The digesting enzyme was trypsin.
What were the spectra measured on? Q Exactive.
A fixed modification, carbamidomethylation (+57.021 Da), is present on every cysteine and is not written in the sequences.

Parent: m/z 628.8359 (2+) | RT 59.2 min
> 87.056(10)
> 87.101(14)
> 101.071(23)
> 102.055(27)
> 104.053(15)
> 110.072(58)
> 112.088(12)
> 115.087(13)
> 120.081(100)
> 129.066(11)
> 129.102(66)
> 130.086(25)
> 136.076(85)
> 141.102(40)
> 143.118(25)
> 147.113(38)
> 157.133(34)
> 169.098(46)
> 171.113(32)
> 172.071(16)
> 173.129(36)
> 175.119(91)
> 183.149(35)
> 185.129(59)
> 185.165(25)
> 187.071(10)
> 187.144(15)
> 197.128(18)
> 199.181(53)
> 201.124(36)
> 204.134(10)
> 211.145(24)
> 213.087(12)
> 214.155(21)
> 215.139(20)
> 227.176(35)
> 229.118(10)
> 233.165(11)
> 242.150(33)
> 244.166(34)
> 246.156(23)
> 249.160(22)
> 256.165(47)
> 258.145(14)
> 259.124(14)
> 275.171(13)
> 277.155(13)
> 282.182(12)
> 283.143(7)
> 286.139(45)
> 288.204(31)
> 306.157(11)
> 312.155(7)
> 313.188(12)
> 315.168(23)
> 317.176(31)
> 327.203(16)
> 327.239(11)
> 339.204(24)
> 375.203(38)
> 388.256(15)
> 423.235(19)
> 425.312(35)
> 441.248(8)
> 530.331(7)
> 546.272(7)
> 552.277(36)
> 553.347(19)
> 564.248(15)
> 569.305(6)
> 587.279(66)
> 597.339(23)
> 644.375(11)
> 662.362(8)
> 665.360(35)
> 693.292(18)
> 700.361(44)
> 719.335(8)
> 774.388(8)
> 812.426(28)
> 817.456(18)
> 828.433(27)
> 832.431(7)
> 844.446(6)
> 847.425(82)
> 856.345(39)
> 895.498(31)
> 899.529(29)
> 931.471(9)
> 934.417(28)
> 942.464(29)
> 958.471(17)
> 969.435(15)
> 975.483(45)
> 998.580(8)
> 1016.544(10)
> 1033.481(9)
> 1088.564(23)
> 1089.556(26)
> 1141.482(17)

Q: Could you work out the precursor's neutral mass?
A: 1255.657 Da, which is the difference m/z − 1.00728 multiplied by 2.

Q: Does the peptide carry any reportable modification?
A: No, none.

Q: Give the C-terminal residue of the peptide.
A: R, arginine.

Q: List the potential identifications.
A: APLQFLPDEAR, very high

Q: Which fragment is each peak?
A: imm F 120.081 | y1 175.119 | y7 847.425 | y5 587.279 | b2 169.098 | y8 975.483 | y6 700.361 | a2 141.102 | y3 375.203 | imm E 102.055 | internal-PLQ 339.204 | y9 1088.564 | y2 246.156 | imm Q 101.071 | y8-NH3 958.471 | imm R-NH3 112.088 | b3 282.182
Likely co-fragmented peptide: LAAVAAINAAIQK (2+, m/z 627.38): y1 147.113 | b2 185.129 | b3 256.165 | y2 275.171 | y3 388.256 | y5 530.331 | y6 644.375 | y9 899.529